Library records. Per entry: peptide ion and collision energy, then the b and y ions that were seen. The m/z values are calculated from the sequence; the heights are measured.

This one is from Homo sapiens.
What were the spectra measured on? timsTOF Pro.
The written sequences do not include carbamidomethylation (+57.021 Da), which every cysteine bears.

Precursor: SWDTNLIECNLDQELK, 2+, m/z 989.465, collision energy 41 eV
[260.197,41%] = y2
[274.119,27%] = b2
[389.146,62%] = b3
[389.239,47%] = y3
[490.193,35%] = b4
[517.298,33%] = y4
[604.236,33%] = b5
[632.325,55%] = y5
[717.320,100%] = b6
[745.409,17%] = y6
[830.404,34%] = b7
[859.452,25%] = y7
[959.447,42%] = b8
[1019.483,26%] = y8
[1148.525,39%] = y9
[1261.609,35%] = y10
[1374.693,22%] = y11
[1461.631,31%] = b12
[1488.736,25%] = y12

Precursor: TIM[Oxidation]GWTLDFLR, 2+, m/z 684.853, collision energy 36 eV
[215.139,37%] = b2
[288.203,9%] = y2
[362.174,26%] = b3
[419.196,15%] = b4
[435.271,47%] = y3
[550.298,26%] = y4
[605.275,17%] = b5
[663.382,68%] = y5
[706.323,17%] = b6
[764.430,100%] = y6
[934.434,10%] = b8
[950.509,27%] = y7
[1007.531,43%] = y8
[1154.566,34%] = y9

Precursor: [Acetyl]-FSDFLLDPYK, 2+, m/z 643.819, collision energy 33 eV
[277.118,39%] = b2
[310.176,46%] = y2
[392.145,91%] = b3
[407.229,60%] = y3
[522.256,50%] = y4
[539.214,100%] = b4
[635.340,89%] = y5
[652.298,50%] = b5
[748.424,31%] = y6
[765.382,35%] = b6
[895.492,80%] = y7
[1010.519,34%] = y8
[1097.551,11%] = y9

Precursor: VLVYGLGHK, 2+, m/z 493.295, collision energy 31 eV
[213.160,66%] = b2
[284.172,42%] = y2
[341.193,30%] = y3
[454.277,29%] = y4
[511.299,75%] = y5
[674.362,100%] = y6
[773.430,40%] = y7
[886.515,15%] = y8

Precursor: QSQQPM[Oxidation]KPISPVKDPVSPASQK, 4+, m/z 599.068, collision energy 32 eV
[275.171,27%] = y2
[309.166,42%] = y6++
[344.156,33%] = b3
[362.203,31%] = y3
[407.227,24%] = y8++
[433.241,5%] = y4
[464.740,48%] = y9++
[471.229,21%] = b8++
[472.215,24%] = b4
[528.788,39%] = y10++
[530.293,100%] = y5
[571.287,20%] = b10++
[578.322,33%] = y11++
[617.325,28%] = y6
[626.848,44%] = y12++
[670.364,36%] = y13++
[716.394,39%] = y7
[775.433,30%] = y15++
[813.446,54%] = y8
[839.480,13%] = y16++
[928.473,24%] = y9
[941.451,5%] = b8
[961.524,6%] = y18++
[1056.568,13%] = y10
[1155.637,12%] = y11
[1252.690,11%] = y12

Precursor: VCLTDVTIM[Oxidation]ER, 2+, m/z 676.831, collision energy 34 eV
[260.106,46%] = b2
[304.162,15%] = y2
[373.190,14%] = b3
[451.197,64%] = y3
[474.238,36%] = b4
[564.281,51%] = y4
[589.265,38%] = b5
[665.329,78%] = y5
[688.333,28%] = b6
[764.397,100%] = y6
[789.381,7%] = b7
[879.424,79%] = y7
[980.472,77%] = y8
[1049.501,5%] = b9
[1093.556,64%] = y9
[1253.586,11%] = y10

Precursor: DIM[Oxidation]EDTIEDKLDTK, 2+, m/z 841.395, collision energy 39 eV
[229.118,14%] = b2
[248.160,100%] = y2
[363.187,36%] = y3
[376.154,82%] = b3
[476.271,36%] = y4
[505.196,41%] = b4
[604.366,51%] = y5
[620.223,52%] = b5
[719.393,35%] = y6
[721.271,32%] = b6
[834.355,11%] = b7
[848.436,41%] = y7
[961.520,17%] = y8
[963.398,10%] = b8
[1062.568,24%] = y9
[1078.424,10%] = b9
[1177.595,18%] = y10
[1206.519,5%] = b10
[1306.637,14%] = y11
[1319.604,6%] = b11
[1434.630,2%] = b12
[1453.673,11%] = y12
[1535.678,10%] = b13

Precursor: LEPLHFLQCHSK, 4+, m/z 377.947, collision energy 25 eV
[234.145,71%] = y2
[371.204,46%] = y3
[460.226,46%] = y7++
[528.756,100%] = y8++
[531.234,49%] = y4
[659.293,51%] = y5
[772.377,39%] = y6
[919.445,37%] = y7
[978.541,62%] = b8

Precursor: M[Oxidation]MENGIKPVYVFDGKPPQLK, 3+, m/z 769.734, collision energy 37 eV
[279.083,42%] = b2
[384.242,62%] = y7++
[408.126,60%] = b3
[459.215,41%] = b8++
[485.308,78%] = y4
[515.290,72%] = y9++
[564.824,28%] = y10++
[579.190,25%] = b5
[582.361,50%] = y5
[639.815,21%] = b11++
[692.274,37%] = b6
[710.456,48%] = y6
[744.417,100%] = y13++
[767.477,47%] = y7
[770.862,55%] = b13++
[808.464,60%] = y14++
[882.504,54%] = y8
[1015.060,35%] = y18++
[1029.573,72%] = y9
[1179.554,22%] = b10
[1278.622,52%] = b11